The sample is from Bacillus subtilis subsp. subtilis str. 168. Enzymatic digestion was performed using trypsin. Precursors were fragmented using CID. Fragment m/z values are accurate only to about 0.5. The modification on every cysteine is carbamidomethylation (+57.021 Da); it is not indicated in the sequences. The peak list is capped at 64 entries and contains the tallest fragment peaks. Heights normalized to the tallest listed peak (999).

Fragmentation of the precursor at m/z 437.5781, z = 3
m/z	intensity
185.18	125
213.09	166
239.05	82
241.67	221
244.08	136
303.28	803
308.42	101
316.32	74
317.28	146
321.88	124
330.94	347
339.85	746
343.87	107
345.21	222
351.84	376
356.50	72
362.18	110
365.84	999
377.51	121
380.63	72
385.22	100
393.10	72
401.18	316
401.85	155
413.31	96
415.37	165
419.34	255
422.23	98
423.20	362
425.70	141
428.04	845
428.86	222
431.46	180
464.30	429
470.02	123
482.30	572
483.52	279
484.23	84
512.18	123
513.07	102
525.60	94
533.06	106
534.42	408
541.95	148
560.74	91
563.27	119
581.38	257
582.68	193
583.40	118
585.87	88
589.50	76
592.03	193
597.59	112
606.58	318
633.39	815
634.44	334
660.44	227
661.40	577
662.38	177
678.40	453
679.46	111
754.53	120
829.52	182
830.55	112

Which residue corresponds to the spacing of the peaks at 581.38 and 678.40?
The match is proline (P): gap 97.02, residue mass 97.05.

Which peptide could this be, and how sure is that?
VERTFPVHTPK
Est. probability: 0.99
Not ruled out: none

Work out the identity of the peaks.
345.21 -> y3, 482.30 -> y4, 241.67 -> y4²⁺, 581.38 -> y5, 678.40 -> y6, 339.85 -> y6²⁺, 413.31 -> y7²⁺, 541.95 -> y9²⁺, 606.58 -> y10²⁺, 385.22 -> b3, 633.39 -> b5, 317.28 -> b5²⁺, 365.84 -> b6²⁺, 829.52 -> b7, 415.37 -> b7²⁺, 534.42 -> b9²⁺, 244.08 -> y2 or b4²⁺, 634.44 -> b5 13C, 679.46 -> y6 13C, 830.55 -> b7 13C

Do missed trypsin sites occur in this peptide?
The number of missed sites is 1: after R3.

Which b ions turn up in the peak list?
b3, b5, b6, b7 and b9.

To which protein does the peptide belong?
Large ribosomal subunit protein bL19 (rplS, O31742), residues 70 to 80.